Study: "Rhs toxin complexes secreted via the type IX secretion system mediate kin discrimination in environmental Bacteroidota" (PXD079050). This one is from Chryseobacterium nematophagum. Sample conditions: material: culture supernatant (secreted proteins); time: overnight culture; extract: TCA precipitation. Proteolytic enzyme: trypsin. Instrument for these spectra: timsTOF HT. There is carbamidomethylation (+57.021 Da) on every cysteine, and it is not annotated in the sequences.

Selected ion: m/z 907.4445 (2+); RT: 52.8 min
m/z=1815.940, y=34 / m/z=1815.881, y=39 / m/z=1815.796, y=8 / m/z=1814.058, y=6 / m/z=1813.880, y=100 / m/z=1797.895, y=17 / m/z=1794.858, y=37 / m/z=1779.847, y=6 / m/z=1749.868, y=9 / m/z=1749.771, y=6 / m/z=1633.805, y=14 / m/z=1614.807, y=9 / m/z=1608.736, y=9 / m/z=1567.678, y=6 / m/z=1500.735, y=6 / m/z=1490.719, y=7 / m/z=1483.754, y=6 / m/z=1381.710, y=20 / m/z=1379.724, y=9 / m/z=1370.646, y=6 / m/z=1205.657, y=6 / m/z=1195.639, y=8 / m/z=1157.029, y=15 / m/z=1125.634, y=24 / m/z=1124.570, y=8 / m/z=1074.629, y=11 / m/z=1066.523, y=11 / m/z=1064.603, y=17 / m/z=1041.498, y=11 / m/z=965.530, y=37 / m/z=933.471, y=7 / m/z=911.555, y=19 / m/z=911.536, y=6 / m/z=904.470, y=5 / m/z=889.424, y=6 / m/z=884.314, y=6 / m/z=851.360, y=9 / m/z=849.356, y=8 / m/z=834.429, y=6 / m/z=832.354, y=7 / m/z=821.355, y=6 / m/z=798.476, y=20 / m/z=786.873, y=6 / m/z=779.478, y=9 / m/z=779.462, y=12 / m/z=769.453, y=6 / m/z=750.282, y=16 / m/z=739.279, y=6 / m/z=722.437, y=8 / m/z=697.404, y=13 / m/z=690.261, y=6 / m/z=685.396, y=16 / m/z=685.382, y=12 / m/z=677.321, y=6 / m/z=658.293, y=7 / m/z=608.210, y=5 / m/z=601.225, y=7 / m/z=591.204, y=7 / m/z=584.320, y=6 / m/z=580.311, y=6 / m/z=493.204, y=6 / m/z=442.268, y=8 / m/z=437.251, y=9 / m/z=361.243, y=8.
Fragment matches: 361.243 (y3) | 722.437 (y6) | 779.462 (y7) | 965.530 (y9) | 1064.603 (y10) | 1195.639 (y11) | 786.873 (y14^2+) | 750.282 (b7) | 849.356 (b8) | 601.225 (b6-H2O) | 821.355 (a8) | 1813.880 (parent)
Top candidate: AGIDM[Oxidation]DMVGEGFLTTLK (confidence 90%)
Formula: C78H128N18O27S2 | Calculated mass: 1812.8638 Da | Precursor mass error: +5.9 ppm | Matched intensity: 29% | Observed mass: 1812.874 Da | Residues whose order the peaks leave open: A1-I3, D4-D6, G9-E10, F12-T14, T15-K17
Likely co-fragmented peptide: NTNYDMYLLDINVPK/2 at m/z 906.95, with 493.204 (b4) | 798.476 (y7) | 911.555 (y8) | 1205.657 (y10) | 1483.754 (y12)